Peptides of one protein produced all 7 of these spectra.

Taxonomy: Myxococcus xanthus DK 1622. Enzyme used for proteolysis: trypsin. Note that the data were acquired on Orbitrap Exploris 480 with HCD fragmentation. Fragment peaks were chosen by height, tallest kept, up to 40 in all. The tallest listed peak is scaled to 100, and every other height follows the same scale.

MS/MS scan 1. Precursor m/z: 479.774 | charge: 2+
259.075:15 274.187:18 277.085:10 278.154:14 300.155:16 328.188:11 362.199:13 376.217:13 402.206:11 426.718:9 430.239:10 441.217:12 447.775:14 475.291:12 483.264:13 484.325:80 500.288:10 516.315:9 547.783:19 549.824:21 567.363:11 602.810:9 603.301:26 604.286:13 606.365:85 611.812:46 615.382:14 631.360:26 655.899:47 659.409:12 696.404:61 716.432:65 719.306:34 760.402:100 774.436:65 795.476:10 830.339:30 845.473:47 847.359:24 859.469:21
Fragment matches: y2+ +VR at 274.187, y4+ +PL at 484.325, y5+ +M(ox) at 631.360, y6+ +E at 760.402, y7+ +V at 859.469, y7++ at 430.239, b3+ +VVE at 328.188, y5-CH4SO+ at 567.363, y6-CH4SO+ at 696.404, y7-CH4SO+ at 795.476, precursor-CH4SO++ at 447.775
Candidate sequences:
* VVEM(ox)PLVR - very high, 99%

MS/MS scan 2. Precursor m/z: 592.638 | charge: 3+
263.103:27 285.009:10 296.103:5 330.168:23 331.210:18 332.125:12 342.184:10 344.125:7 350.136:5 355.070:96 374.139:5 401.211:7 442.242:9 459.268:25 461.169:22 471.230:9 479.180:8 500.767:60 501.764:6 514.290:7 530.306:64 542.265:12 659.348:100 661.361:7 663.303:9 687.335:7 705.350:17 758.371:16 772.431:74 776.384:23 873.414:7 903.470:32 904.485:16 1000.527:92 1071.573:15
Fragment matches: y3+ +GVR at 331.210, y4+ +Q at 459.268, y5+ +A at 530.306, y6+ +E at 659.348, y7+ +L at 772.431, y8+ +M at 903.470, y9+ +P at 1000.527, y9++ at 500.767, y10+ +A at 1071.573, b2+ +DF at 263.103, b3+ +S at 350.136, b4+ +E at 479.180, b6+ +LL at 705.350, b7+ +A at 776.384, y4-NH3+ at 442.242, b3-H2O+ at 332.125, b4-H2O+ at 461.169, b6-H2O+ at 687.335, b7-H2O+ at 758.371, int SEL at 330.168, int PML at 342.184, int PMLE at 471.230, int PMLEA at 542.265
Candidate sequences:
* DFSELLAPMLEAQGVR - very high, 99%

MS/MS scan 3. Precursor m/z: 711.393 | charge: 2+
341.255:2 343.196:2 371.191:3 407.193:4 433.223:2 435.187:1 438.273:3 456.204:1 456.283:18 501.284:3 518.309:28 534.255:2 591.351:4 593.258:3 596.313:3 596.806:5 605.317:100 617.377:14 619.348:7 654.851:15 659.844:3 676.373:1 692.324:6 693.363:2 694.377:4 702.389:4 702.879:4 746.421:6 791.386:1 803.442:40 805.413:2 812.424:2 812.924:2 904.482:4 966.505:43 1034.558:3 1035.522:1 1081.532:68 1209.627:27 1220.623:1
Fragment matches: y4+ at 518.309, y5+ +V at 617.377, y6+ +E at 746.421, y7+ +G at 803.442, y8+ +Y at 966.505, y9+ +D at 1081.532, y10+ +K at 1209.627, y10++ at 605.317, y11++ +V at 654.851, b3+ +LVK at 341.255, b4+ +D at 456.283, b5+ +Y at 619.348, b6+ +G at 676.373, b7+ +E at 805.413, b8+ +V at 904.482, y4-NH3+ at 501.284, y10-H2O++ at 596.313, y10-NH3++ at 596.806, b4-H2O+ at 438.273, a5+ at 591.351, precursor-H2O++ at 702.389, precursor-NH3++ at 702.879, int VKD at 343.196, int KDY at 407.193
Candidate sequences:
* LVKDYGEVPFVR - very high, 99%

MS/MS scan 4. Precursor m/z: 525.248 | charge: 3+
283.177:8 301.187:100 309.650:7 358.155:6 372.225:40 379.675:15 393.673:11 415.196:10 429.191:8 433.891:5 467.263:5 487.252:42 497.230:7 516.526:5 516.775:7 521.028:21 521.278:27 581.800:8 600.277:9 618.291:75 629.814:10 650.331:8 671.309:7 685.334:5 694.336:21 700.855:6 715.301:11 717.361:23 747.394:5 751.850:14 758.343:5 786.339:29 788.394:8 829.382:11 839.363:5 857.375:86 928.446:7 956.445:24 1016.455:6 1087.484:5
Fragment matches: y3+ +PGK at 301.187, y4+ +A at 372.225, y5+ +D at 487.252, y6+ +M at 618.291, y6++ at 309.650, y7+ +V at 717.361, y8+ +A at 788.394, y12++ at 629.814, y13++ +E at 694.336, y14++ +D at 751.850, b5+ at 600.277, b6+ +D at 715.301, b6++ at 358.155, b7+ +A at 786.339, b7++ at 393.673, b8+ +A at 857.375, b8++ at 429.191, b9+ +V at 956.445, b10+ +M at 1087.484, y3-H2O+ at 283.177, y13-H2O++ at 685.334, b8-H2O+ at 839.363, a7+ at 758.343, a8+ at 829.382, a9+ at 928.446
Candidate sequences:
* ADEQRDAAVMDAPGK - very high, 99%

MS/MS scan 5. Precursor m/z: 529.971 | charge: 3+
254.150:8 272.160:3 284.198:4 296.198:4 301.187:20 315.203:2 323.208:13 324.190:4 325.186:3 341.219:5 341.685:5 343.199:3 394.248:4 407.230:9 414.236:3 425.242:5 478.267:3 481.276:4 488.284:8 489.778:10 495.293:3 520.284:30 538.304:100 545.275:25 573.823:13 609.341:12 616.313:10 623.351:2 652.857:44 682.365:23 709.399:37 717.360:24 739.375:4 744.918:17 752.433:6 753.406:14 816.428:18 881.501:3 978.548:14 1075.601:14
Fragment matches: y7+ at 682.365, y7++ at 341.685, y8+ +A at 753.406, y9+ +K at 881.501, y10+ +P at 978.548, y10++ at 489.778, y11+ +P at 1075.601, y11++ at 538.304, y12++ +A at 573.823, y13++ +A at 609.341, y14++ +S at 652.857, y15++ +L at 709.399, y16++ +A at 744.918, b3+ +VAL at 284.198, b6-H2O+ at 495.293, int ALS-H2O at 254.150, int ALS at 272.160, int PPK at 323.208, int ALSA at 343.199, int APPK at 394.248
Candidate sequences:
* VALSAAPPKAPANRPGA - very high, 99%
Probable co-eluting peptide: QLVTAPM(ox)PGK (2+), giving y3+ at 301.187, b3+ at 341.219, y5+ at 545.275, y6+ at 616.313, y7+ at 717.360, y8+ at 816.428

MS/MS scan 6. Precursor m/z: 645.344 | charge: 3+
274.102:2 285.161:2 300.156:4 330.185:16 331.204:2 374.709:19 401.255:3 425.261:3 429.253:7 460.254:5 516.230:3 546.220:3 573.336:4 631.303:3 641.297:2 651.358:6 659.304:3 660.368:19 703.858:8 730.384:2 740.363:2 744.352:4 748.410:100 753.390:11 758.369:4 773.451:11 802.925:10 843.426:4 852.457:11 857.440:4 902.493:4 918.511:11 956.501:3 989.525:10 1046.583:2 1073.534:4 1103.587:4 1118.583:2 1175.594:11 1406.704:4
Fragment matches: y3+ +HLR at 425.261, y5+ +PE at 651.358, y6+ +P at 748.410, y6++ at 374.709, y8+ +GI at 918.511, y9+ +Q at 1046.583, y10+ +G at 1103.587, y13+ +SDT at 1406.704, y13++ at 703.858, y14++ +V at 753.390, y15++ +V at 802.925, y16++ +V at 852.457, b3+ +VMV at 330.185, b4+ +V at 429.253, b7+ +VSD at 730.384, b11+ at 1073.534, a4+ at 401.255, int DTG at 274.102
Candidate sequences:
* VMVVVSDTGQGIPPEHLR - very high, 99%

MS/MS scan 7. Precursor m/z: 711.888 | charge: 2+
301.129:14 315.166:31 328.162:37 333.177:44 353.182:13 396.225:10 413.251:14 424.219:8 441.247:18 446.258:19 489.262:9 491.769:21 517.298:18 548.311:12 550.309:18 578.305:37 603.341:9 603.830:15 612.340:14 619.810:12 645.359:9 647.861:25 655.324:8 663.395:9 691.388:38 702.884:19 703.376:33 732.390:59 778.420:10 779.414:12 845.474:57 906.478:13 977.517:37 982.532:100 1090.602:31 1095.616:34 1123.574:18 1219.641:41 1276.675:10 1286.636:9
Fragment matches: y3+ +EGK at 333.177, y4+ +L at 446.258, y5+ +A at 517.298, y6+ +Q at 645.359, y7+ +S at 732.390, y8+ +L at 845.474, y9+ +H at 982.532, y9++ at 491.769, y10+ +L at 1095.616, y10++ at 548.311, y11++ +Q at 612.340, y12++ +A at 647.861, b4+ at 328.162, b5+ +L at 441.247, b6+ +H at 578.305, b7+ +L at 691.388, b8+ +S at 778.420, b9+ +Q at 906.478, b10+ +A at 977.517, b10++ at 489.262, b11+ +L at 1090.602, b12+ +E at 1219.641, b13+ +G at 1276.675, y3-H2O+ at 315.166, y11-H2O++ at 603.341, y11-NH3++ at 603.830, b5-NH3+ at 424.219, a5+ at 413.251, a6+ at 550.309, a7+ at 663.395, precursor-H2O++ at 702.884, precursor-NH3++ at 703.376
Candidate sequences:
* GAAQLHLSQALEGK - very high, 99%

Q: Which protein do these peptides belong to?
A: histidine kinase (MXAN_0612, Q1DEP3).

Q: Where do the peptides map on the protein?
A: ADEQRDAAVMDAPGK (2-16), DFSELLAPMLEAQGVR (272-287), GAAQLHLSQALEGK (411-424), VVEMPLVR (429-436), LVKDYGEVPFVR (588-599), VMVVVSDTGQGIPPEHLR (642-659), VALSAAPPKAPANRPGA (707-723).

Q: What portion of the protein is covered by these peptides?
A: The peptides include 100 of the 723 residues of the protein (14%).